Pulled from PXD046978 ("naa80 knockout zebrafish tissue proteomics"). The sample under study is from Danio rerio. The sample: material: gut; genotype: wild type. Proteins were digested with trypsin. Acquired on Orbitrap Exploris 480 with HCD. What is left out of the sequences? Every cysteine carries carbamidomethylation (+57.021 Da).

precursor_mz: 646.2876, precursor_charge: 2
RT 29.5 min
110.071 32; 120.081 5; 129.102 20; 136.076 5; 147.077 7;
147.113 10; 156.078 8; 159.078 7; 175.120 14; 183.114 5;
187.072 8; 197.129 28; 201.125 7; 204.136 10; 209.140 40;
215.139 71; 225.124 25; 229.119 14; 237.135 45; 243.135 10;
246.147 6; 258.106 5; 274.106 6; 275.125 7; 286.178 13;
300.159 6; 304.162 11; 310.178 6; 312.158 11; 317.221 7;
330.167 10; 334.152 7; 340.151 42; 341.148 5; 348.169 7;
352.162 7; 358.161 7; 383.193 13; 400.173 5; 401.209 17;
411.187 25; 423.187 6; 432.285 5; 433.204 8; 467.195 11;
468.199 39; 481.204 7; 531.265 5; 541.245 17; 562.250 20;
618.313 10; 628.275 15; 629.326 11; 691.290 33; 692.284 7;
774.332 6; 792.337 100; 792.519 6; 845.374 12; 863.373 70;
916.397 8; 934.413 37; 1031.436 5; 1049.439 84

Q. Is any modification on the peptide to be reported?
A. None.

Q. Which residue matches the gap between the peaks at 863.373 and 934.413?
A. The step is 71.040; alanine (A) has residue mass 71.037 and matches it.

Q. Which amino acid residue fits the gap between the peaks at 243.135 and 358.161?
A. Delta = 115.026; match: aspartate (D) (residue mass 115.027).

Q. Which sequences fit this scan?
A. ELDAATEEEER
Probability correct: 99%

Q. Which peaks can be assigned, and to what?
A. 159.08 = internal DA-CO | 175.12 = y1 | 187.07 = internal DA | 201.13 = internal LD-CO | 215.14 = a2 | 225.12 = b2-H2O | 229.12 = internal LD | 243.14 = b2 | 300.16 = internal LDA | 304.16 = y2 | 330.17 = a3 | 340.15 = b3-H2O | 358.16 = b3 | 411.19 = b4-H2O | 423.19 = y7-H2O++ | 433.20 = y3 | 562.25 = y4 | 691.29 = y5 | 774.33 = y6-H2O | 792.34 = y6 | 863.37 = y7 | 916.40 = y8-H2O | 934.41 = y8 | 1031.44 = y9-H2O | 1049.44 = y9

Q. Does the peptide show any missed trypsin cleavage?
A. No.

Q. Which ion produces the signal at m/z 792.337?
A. Ion y6 is the peak at m/z 792.337: the last 6 residues (TEEEER), charge 1+.

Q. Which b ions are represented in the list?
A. b2 and b3.